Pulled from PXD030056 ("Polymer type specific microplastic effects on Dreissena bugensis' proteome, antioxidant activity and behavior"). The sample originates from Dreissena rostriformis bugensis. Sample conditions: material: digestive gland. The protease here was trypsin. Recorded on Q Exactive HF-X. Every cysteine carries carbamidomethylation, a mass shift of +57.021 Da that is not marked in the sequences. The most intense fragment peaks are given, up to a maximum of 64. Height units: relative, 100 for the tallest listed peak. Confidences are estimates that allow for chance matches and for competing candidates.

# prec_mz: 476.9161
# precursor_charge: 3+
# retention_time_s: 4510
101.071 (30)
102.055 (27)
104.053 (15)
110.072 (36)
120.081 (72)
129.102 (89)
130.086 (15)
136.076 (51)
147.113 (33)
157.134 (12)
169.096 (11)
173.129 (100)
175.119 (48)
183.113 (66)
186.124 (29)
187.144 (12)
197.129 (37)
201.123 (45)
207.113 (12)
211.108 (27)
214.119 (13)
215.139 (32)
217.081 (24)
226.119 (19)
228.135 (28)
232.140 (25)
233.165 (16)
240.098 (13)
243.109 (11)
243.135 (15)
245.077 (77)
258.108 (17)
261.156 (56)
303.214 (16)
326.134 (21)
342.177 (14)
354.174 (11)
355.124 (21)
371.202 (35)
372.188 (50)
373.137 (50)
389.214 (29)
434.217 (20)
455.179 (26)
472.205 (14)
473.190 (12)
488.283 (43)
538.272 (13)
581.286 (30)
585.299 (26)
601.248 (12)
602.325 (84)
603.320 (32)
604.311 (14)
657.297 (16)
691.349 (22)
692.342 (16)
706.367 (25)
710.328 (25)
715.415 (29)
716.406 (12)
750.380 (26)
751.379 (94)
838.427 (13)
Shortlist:
1. EVDEQLLNVQNK (tentative, 50%)
2. EVDEQILNVQNK (tentative, 50%)
Precursor neutral mass: 1427.726 Da
What each peak is for the first candidate:
y1 147.113
y2 261.156
y3 389.214
y4 488.283
y5 602.325
y6 715.415
b4 473.190
b5 601.248
y1-H2O 129.102
y1-NH3 130.086
y3-H2O 371.202
y3-NH3 372.188
y5-NH3 585.299
b2-H2O 211.108
b3-H2O 326.134
b4-H2O 455.179
a1 102.055
a2 201.123
int(NVQ) 342.177
int(DEQ-H2O) 355.124
int(DEQ) 373.137
int(VDEQ) 472.205
Q immonium 101.071